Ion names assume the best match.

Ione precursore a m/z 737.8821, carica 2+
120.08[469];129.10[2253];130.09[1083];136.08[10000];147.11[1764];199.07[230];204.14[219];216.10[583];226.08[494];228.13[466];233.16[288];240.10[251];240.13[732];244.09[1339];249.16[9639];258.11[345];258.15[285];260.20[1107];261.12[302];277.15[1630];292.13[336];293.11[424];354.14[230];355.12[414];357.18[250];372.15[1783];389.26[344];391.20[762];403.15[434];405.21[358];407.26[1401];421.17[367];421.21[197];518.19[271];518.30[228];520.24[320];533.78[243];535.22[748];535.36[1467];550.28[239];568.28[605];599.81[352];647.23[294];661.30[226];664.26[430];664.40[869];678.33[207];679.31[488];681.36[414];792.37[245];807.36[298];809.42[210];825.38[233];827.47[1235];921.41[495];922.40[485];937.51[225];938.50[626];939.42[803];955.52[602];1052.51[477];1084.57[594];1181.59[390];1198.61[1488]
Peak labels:
| m/z | ion |
|---|---|
| 147.11 | y1 +K |
| 260.20 | y2 +L |
| 407.26 | y3 +F |
| 535.36 | y4 +K |
| 664.40 | y5 +E |
| 827.47 | y6 +Y |
| 955.52 | y7 +Q |
| 1084.57 | y8 +E |
| 1198.61 | y9 +N |
| 599.81 | y9²⁺ |
| 277.15 | b2 +YI |
| 391.20 | b3 +N |
| 520.24 | b4 +E |
| 129.10 | y1-H2O |
| 130.09 | y1-NH3 |
| 389.26 | y3-H2O |
| 937.51 | y7-H2O |
| 938.50 | y7-NH3 |
| 533.78 | y8-H2O²⁺ |
| 1181.59 | y9-NH3 |
| 922.40 | b7-H2O |
| 249.16 | a2 |
| 216.10 | int NE-CO |
| 226.08 | int NE-H2O |
| 228.13 | int IN |
| 240.10 | int EQ-H2O |
| 240.13 | int EK-H2O |
| 244.09 | int NE |
| 258.11 | int EQ |
| 258.15 | int EK |
| 292.13 | int QY |
| 293.11 | int YE |
| 354.14 | int NEQ-H2O |
| 357.18 | int INE |
| 372.15 | int NEQ |
| 405.21 | int EKF |
| 421.17 | int EQY |
| 518.30 | int EKFL |
| 535.22 | int NEQY |
| 568.28 | int YEKF |
| 120.08 | imm(F) |
| 136.08 | imm(Y) |
Interpretation: YINEQYEKFLK (99%)
PTMs: none | Formula: C70H103N15O20 | Calculated monoisotopic mass: 1473.7504 Da | Neutral mass: 1473.750 Da | Residues whose order the peaks leave open: Y1-I2

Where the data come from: Sample details: run type: standard. The technique used to fragment the peptides was HCD. No biological sample was used; the peptides were synthesised.